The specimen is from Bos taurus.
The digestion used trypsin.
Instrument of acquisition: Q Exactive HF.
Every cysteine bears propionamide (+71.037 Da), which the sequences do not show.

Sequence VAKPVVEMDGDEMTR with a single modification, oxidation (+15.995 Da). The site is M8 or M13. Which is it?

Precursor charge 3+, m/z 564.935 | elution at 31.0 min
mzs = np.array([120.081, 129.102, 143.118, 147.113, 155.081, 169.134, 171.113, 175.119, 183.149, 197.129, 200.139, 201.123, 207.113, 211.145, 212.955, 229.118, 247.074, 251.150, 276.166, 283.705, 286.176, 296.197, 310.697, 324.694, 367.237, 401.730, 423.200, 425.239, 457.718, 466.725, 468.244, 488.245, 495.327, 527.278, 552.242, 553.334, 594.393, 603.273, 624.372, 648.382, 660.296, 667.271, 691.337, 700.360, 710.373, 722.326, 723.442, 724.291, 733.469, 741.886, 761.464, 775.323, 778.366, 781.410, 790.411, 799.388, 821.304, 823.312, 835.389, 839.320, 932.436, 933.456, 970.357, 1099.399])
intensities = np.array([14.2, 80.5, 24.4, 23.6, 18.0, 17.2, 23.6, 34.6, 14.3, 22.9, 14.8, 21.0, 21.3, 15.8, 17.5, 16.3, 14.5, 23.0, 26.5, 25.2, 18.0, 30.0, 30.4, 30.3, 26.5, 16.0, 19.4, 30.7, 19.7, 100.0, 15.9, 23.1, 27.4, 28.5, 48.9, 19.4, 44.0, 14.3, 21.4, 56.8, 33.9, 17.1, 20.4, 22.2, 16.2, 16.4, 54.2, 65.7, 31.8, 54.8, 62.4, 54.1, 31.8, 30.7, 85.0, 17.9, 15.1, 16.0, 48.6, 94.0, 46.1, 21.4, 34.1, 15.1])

y4 at 552.242, y6 at 724.291 and y7 at 839.320: consistent with M13, not with M8. Modified at M13: VAKPVVEMDGDEM(+15.99)TR.

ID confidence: 99%
Assigned peaks: y1 175.119, y2 276.166, y3 423.200, y4 552.242, y5 667.271, y6 724.291, y7 839.320, y8 970.357, y9 1099.399, b2 171.113, b5 495.327, b6 594.393, b7 723.442, y4-CH4SO 488.245, y5-CH4SO 603.273, y6-CH4SO 660.296, y7-CH4SO 775.323, y7-H2O 821.304, a2 143.118, int. PVV 296.197, int. PVVE 425.239
Probable co-eluting peptide: LPSRPPLPGSGGSQSGAK, 3+, precursor 564.97. Ions: y1 147.113, b2 211.145, b6 648.382, y8 691.337, b7 761.464, y9 778.366, y10 835.389, y11 932.436